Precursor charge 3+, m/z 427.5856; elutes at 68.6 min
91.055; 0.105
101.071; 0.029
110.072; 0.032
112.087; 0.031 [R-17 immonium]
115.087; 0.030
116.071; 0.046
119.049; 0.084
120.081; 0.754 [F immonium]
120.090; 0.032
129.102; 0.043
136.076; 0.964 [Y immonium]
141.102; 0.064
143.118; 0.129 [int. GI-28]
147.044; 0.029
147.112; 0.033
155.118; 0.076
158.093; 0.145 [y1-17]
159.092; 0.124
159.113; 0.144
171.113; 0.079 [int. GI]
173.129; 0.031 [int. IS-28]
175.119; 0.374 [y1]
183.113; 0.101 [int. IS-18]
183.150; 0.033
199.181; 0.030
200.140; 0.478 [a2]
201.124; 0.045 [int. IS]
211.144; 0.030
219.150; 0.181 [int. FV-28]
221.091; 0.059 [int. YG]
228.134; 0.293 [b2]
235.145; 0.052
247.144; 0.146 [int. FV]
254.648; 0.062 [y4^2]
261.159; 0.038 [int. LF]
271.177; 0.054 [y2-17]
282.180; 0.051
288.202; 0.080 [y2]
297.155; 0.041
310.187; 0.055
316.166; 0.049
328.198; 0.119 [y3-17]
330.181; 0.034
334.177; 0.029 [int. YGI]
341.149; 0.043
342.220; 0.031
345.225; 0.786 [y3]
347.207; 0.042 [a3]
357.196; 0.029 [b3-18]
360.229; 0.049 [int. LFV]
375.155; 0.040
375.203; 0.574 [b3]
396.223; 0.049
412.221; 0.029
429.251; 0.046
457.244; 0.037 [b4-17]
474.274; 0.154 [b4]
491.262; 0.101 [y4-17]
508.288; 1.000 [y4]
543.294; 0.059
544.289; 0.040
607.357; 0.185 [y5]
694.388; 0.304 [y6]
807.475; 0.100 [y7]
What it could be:
  NLFVISVYGIR: confident, 99%
Molecular formula: C61H97N15O15
Error: +4.8 ppm
Explained intensity: 83%

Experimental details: Proteins were subjected to digestion with trypsin. Peptide fragmentation: HCD.